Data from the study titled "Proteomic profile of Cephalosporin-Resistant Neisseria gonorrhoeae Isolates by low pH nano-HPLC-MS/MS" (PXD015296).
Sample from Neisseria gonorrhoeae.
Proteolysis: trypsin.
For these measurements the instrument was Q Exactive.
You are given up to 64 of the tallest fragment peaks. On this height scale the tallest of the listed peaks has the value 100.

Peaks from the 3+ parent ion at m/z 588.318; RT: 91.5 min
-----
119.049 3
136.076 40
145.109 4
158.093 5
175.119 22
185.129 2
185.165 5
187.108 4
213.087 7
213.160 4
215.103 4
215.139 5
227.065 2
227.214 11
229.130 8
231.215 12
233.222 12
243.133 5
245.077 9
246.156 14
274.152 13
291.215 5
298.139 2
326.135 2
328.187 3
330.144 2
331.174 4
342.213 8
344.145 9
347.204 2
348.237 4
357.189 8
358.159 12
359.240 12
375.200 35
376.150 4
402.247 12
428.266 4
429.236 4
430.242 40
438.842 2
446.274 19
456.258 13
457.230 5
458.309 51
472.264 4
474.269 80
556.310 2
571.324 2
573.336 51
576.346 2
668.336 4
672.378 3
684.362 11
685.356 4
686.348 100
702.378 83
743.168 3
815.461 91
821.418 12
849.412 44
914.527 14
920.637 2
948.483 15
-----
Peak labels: 136.076 (imm. Y), 145.109 (cleaved tag), 158.093 (y1-NH3), 175.119 (y1), 185.129 (int(LA)), 185.165 (int(VI-CO)), 187.108 (int(DV-CO)), 213.087 (int(PD)), 213.160 (int(VI)), 215.103 (int(DV)), 215.139 (int(IE-CO)), 227.065 (int(ED-H2O)), 229.130 (y2-NH3), 243.133 (int(IE)), 245.077 (int(ED)), 246.156 (y2), 274.152 (b1), 326.135 (int(EDV-H2O)), 328.187 (int(DVL)), 342.213 (y3-NH3), 344.145 (int(EDV)), 347.204 (a2), 357.189 (b2-H2O), 358.159 (int(IED)), 359.240 (y3), 375.200 (b2), 376.150 (int(PDY)), 446.274 (a3), 456.258 (b3-H2O), 457.230 (int(VIED)), 458.309 (y4), 474.269 (b3), 556.310 (y5-NH3), 571.324 (b4), 573.336 (y5), 668.336 (b5-H2O), 684.362 (y6-H2O), 685.356 (y6-NH3), 686.348 (b5), 702.378 (y6), 815.461 (y7), 821.418 (a6), 849.412 (b6), 914.527 (y8), 948.483 (b7)
Candidate: (+144.10)-ETVPDYVIEDVLAR (firm, 99%)
Elemental formula: C76[13C]3H127N18[15N]O26
Calculated monoisotopic mass: 1761.9271 Da
Share of listed intensity explained: 87%
Bonds covered: 13 of 13
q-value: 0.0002
Protein's organism: Neisseria gonorrhoeae
Measured neutral mass: 1761.932 Da